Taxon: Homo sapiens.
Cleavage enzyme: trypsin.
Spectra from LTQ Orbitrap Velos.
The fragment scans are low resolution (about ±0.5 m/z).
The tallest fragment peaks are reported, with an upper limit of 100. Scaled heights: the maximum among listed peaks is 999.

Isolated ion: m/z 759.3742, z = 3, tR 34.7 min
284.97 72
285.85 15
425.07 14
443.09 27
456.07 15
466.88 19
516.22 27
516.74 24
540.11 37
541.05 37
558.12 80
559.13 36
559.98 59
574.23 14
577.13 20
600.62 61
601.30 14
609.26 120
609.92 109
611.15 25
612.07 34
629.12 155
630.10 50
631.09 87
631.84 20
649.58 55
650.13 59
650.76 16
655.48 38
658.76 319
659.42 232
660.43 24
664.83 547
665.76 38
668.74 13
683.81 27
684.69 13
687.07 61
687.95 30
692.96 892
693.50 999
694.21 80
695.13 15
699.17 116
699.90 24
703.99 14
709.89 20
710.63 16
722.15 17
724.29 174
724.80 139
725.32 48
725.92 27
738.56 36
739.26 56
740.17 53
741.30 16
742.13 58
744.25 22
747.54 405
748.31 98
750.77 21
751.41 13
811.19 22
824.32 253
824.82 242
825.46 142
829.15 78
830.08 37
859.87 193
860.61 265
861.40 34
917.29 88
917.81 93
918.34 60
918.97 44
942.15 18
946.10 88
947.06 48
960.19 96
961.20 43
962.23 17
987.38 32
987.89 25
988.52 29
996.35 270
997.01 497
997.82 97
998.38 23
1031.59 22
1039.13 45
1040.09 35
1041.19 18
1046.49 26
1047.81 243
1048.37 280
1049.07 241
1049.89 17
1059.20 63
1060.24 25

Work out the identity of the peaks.
ion	m/z
b20+++	664.83
b13++	658.76
b21++	1048.37
b20++	996.35
b16++	824.32
b17++	859.87
b14++	724.29
y6	629.12
b12++	609.26
b21+++	699.17
y9	960.19
b18++	917.81
b19++	946.10
b19+++	631.09
y5	558.12
b11++	559.98
y6 M+1	630.10
y9 M+1	961.20
y5 M+1	559.13
y4	443.09
y20++	1046.49
b10	1031.59

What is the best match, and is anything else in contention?
  LAGKPTHINVSVVMAEADGTCY (confident, 99%)

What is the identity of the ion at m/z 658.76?
The m/z 658.76 peak is b13++, meaning the first 13 residues (LAGKPTHINVSVV), charge 2+.

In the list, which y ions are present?
y4, y5, y6, y9 and y20.

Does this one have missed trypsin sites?
It has none.

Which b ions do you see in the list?
b10, b11, b12, b13, b14, b16, b17, b18, b19, b20 and b21.